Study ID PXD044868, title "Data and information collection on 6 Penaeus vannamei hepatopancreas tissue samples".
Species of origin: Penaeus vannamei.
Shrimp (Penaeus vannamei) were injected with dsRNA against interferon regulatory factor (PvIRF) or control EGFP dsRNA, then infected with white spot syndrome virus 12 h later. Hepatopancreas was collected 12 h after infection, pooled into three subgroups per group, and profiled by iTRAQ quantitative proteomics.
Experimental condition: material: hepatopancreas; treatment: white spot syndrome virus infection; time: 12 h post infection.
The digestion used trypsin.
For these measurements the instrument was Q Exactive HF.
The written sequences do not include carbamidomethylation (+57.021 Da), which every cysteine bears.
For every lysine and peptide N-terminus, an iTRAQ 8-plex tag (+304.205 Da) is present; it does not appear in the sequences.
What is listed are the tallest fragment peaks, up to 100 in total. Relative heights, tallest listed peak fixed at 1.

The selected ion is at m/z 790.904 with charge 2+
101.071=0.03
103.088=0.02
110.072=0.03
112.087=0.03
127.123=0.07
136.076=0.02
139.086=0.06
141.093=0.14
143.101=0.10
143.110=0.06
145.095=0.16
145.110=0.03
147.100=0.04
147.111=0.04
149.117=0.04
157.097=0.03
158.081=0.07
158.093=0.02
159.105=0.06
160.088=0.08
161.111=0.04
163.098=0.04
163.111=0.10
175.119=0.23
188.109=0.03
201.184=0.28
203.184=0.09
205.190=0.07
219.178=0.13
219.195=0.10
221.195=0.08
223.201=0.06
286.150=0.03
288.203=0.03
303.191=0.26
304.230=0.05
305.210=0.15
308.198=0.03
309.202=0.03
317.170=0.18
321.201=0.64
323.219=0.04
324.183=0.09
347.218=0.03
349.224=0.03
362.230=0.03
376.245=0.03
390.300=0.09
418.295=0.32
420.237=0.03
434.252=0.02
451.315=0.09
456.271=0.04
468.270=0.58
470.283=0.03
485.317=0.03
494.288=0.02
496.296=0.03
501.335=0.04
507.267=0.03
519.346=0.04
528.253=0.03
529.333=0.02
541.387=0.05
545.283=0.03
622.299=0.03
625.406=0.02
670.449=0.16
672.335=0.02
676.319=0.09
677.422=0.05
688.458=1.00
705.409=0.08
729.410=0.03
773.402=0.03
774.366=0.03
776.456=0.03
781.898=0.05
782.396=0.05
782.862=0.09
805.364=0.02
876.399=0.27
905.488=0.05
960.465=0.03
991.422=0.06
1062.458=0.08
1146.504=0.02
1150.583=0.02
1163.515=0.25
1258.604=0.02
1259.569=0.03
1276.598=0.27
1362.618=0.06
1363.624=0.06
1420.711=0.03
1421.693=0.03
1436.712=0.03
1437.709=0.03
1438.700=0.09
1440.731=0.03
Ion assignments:
m/z 418.295: b1
m/z 876.399: y7
m/z 1163.515: y10
m/z 175.119: y1
m/z 390.300: a1
m/z 676.319: y5
m/z 1062.458: y9
m/z 705.409: b4
m/z 991.422: y8
m/z 782.396: p-NH3++
m/z 905.488: b6
m/z 781.898: p-H2O++
m/z 501.335: b2-H2O
m/z 519.346: b2
m/z 545.283: y4
m/z 528.253: y4-NH3
m/z 101.071: imm(Q)
m/z 112.087: imm(R-NH3)
m/z 286.150: y2-NH3
m/z 776.456: b5
m/z 805.364: y6
m/z 158.093: y1-NH3
m/z 1150.583: b8
Interpretation: LTADAEMNQQR
Match probability: 99%
Close rivals: none
Modifications: only the fixed ones
Molecular formula: C57[13C]7H109N20[15N]O23S
Matched intensity: 22%
Protein match: Uncharacterized protein (C7M84_000817, A0A3R7PXR5)
Residues whose order the peaks leave open: none